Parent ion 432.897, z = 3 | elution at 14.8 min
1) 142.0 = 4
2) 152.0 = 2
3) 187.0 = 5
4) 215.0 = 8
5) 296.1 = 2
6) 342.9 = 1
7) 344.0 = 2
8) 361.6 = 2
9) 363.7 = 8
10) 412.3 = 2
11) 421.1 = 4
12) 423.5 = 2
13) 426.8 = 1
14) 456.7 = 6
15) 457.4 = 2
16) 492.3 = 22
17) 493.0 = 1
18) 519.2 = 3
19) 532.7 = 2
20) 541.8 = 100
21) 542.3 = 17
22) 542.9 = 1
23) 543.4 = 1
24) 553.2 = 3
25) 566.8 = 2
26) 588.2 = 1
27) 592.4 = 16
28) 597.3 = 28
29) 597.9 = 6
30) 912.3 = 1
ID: LTVAADDHVVEK (confident, 99%)
Modified residues: none
Molecular formula: C56H93N15O20
Matched intensity: 70%
Protein's organism: Halobacterium salinarum
Observed mass: 1295.669 Da
Order not fixed by the main ion series: H8-K12
Peaks accounted for: {"a2": 187.0, "b2": 215.0, "b3-H2O": 296.1, "b7(2+)": 344.0, "y6(2+)": 363.7, "y7(2+)": 421.1, "y8(2+)": 456.7, "y9(2+)": 492.3, "y10(2+)": 541.8, "b6-H2O": 553.2, "y11(2+)": 592.4}

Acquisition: Organisms in this study: Halobacterium salinarum and Homo sapiens. Sample conditions: strain: NRC-1; material: gas vesicle-depleted cell lysate; medium: complex Halobacterium medium with trace metals (CM+). The protein sample was treated with trypsin for digestion. Instrument: LTQ Orbitrap; fragmentation: CID. Fragments were measured at unit resolution, so match them within 0.5 m/z.